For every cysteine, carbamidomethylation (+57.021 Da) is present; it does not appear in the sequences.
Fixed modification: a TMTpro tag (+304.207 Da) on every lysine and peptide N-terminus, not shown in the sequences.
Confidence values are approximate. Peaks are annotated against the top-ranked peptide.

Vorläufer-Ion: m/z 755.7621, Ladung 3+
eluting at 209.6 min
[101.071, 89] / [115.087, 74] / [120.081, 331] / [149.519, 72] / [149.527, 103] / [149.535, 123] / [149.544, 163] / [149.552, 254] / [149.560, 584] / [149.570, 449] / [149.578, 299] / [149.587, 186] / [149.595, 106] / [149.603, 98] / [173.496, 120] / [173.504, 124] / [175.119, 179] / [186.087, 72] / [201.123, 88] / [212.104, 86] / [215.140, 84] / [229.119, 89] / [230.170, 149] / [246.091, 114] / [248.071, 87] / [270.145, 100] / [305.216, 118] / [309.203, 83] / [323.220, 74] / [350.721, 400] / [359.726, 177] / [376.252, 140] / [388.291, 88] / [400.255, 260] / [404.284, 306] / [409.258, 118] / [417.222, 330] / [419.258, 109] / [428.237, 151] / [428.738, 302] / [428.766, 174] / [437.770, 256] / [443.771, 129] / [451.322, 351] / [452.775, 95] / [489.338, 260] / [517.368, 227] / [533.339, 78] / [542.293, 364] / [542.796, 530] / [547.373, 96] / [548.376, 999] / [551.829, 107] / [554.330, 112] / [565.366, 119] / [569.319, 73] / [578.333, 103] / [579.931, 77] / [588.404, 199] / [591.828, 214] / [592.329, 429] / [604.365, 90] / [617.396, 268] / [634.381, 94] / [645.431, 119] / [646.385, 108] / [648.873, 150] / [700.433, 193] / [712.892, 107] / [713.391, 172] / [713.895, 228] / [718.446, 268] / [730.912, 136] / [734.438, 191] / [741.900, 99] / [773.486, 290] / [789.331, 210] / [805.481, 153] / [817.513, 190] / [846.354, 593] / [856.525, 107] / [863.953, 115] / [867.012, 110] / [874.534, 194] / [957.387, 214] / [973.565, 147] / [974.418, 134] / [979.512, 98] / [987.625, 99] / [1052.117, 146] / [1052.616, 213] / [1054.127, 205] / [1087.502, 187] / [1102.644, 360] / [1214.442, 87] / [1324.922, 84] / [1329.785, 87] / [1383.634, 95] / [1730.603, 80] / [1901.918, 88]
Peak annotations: y1 +K (451.322); y2 +P (548.376); y4 +GE (734.438); y5 +A (805.481); b1 +V (404.284); b2 +L (517.368); b3 +A (588.404); b4 +G (645.431); b5 +Q (773.486); b6 +T (874.534); b7 +L (987.625); b8 +D (1102.644); b10 +IN (1329.785); b6-H2O (856.525); immonium Q (101.071); intact tag (305.216)
Best match: VLAGQTLDINMAGEPK
Reliability: confident, 99%
Modified residues: only the fixed ones
Formula: C87[13C]14H171N21[15N]4O30S
Bonds covered: 13 of 15
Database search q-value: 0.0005
Source protein: RNA-binding protein Raly (Raly, Q64012)
Position in protein: 79-94
Protein's organism: Mus musculus
Observed mass: 2264.264 Da

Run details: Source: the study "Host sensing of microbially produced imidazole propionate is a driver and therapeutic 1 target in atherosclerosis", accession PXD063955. Source organism: Mus musculus. Protease for the digest: trypsin. The spectra come from Orbitrap Fusion, and fragmentation was by HCD.